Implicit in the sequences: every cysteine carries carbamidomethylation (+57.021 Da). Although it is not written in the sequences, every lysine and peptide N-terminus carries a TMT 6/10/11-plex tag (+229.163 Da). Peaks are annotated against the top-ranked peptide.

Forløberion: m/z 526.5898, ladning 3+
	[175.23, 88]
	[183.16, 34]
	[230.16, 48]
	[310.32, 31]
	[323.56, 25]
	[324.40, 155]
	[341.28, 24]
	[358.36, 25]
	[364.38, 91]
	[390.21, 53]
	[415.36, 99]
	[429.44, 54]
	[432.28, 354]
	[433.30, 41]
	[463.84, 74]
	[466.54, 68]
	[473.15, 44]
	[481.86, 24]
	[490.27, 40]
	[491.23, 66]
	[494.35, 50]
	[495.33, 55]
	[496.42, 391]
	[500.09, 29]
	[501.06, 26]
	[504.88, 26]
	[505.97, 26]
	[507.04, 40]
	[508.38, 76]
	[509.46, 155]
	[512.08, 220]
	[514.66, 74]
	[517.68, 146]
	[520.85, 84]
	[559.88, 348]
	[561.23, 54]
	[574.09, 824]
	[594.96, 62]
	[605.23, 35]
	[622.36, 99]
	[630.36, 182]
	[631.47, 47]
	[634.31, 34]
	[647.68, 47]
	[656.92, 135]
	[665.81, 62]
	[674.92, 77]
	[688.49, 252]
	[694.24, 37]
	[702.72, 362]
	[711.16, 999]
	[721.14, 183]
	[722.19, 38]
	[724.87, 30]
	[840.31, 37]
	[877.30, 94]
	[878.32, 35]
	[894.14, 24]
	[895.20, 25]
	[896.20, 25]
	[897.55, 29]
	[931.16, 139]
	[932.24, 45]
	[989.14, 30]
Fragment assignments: 175.23 is y1+; 432.28 is y3+; 561.23 is y4+; 721.14 is y5+; 931.16 is y7+; 594.96 is y9++; 390.21 is b1+; 491.23 is b2+; 324.40 is b3++; 429.44 is b5++; 509.46 is b6++; 574.09 is b7++; 622.36 is b8++; 702.72 is b9++; 630.36 is b3-NH3+; 520.85 is prec-H2O+++; 433.30 is y3+ isotope; 631.47 is b3-NH3+ isotope; 722.19 is y5+ isotope; 932.24 is y7+ isotope
Ranking:
#1 CTRPICEPCR	99%
Chemical formula: C60[13C]4H109N20[15N]O19S3
Calculated mass: 1576.7475 Da
Precursor mass error: +0.0 ppm
Share of listed intensity explained: 43%
Precursor neutral mass: 1576.748 Da

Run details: Sample source (organism): Homo sapiens. Recorded for this sample: run type: fraction series; material: hiPSC-derived pancreatic endocrine cells and adult pancreatic islets (mixed in TMT pool); extract: basic pH reversed-phase peptide fraction. Protein cleavage by trypsin. Data were collected with CID fragmentation on Orbitrap Fusion. Fragment tolerance: 0.5 m/z.